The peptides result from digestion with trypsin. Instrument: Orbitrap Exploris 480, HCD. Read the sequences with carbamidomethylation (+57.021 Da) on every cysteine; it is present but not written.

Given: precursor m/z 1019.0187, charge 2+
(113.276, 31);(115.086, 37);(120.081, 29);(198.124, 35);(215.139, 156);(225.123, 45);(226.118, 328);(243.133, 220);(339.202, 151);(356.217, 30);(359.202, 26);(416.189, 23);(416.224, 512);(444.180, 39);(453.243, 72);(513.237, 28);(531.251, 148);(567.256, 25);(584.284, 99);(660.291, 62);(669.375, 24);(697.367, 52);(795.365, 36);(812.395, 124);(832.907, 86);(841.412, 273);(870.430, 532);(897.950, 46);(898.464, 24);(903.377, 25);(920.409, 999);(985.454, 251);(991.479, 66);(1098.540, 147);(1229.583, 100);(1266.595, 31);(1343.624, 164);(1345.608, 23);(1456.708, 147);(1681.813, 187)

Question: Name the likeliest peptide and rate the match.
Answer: EIIPQLNMIDPIEN(deam)GPSR
Chance of being right: 0.99

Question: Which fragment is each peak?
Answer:
198.124  internal-PQ-CO
215.139  a2
225.123  b2-H2O
226.118  internal-PQ
243.133  b2
339.202  internal-IPQ
356.217  b3
359.202  y3
416.224  y4
453.243  internal-PQLN
513.237  y5-H2O
531.251  y5
584.284  internal-PQLNM
660.291  y6
697.367  internal-PQLNMI
841.412  y15^2
870.430  y8
897.950  y16^2
985.454  y9
1098.540  y10
1229.583  y11
1343.624  y12
1456.708  y13
1681.813  y15

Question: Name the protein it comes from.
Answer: thioredoxin-dependent peroxiredoxin (HID58_018435, A0ABQ8D9V1, Brassica napus), residues 107 to 124 (shared; other genes: 3).

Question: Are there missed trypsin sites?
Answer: Zero missed sites.